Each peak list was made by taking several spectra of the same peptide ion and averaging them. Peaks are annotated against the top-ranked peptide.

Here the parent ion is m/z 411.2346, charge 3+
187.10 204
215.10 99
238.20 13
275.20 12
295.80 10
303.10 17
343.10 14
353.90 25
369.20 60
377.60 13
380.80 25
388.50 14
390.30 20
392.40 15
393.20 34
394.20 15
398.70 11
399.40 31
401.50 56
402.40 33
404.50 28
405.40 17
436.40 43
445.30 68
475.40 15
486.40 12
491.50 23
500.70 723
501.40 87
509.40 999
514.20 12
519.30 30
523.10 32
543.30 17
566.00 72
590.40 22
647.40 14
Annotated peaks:
* 590.40 = y5
* 380.80 = y7++
* 445.30 = y8++
* 509.40 = y9++
* 566.00 = y10++
* 215.10 = b2
* 187.10 = a2
* 500.70 = y9-H2O++ or y9-NH3++
Match: TLQEAVDSLKK (0.99)
Mods: none
Chemical formula: C53H94N14O19
Calculated monoisotopic mass: 1230.6820 Da
Intensity explained: 75%
Backbone bonds with an ion: 5 of 10
Order not shown by the fragments: A5-V6, D7-K11

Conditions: Sample species: Rattus norvegicus. The spectra were recorded with CID fragmentation. MS2 resolution: low (0.5 m/z tolerance).